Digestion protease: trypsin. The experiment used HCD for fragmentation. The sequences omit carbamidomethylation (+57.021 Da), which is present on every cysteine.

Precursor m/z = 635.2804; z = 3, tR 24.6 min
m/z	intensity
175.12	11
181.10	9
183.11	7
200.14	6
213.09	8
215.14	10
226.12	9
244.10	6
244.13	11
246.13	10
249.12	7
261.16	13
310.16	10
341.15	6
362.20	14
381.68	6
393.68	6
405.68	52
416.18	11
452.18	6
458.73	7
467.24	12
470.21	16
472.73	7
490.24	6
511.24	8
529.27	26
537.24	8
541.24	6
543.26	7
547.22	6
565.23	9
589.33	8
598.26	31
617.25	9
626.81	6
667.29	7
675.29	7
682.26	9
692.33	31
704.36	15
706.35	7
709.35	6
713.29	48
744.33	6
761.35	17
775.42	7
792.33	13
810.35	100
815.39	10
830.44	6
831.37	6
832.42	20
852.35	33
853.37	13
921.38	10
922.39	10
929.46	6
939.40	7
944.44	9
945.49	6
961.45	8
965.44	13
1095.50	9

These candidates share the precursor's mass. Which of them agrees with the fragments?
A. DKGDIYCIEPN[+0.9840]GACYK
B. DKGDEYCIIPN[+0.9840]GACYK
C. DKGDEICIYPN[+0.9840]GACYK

A - DKGDIYCIEPN[+0.9840]GACYK. b and y ion matches: 13 for A, 8 for B and 8 for C.

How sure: very high
Explained peaks: [(213.09, "internal PN[+0.9840]"), (226.12, "b2-H2O"), (244.10, "internal N[+0.9840]GA"), (244.13, "b2"), (341.15, "internal PN[+0.9840]GA"), (405.68, "y7^2"), (416.18, "b4"), (470.21, "y3"), (529.27, "b5"), (541.24, "y4"), (598.26, "y5"), (675.29, "b6-NH3"), (692.33, "b6"), (713.29, "y6"), (810.35, "y7"), (852.35, "b7"), (921.38, "y8-H2O"), (922.39, "y8-H2O M+1"), (939.40, "y8"), (965.44, "b8")]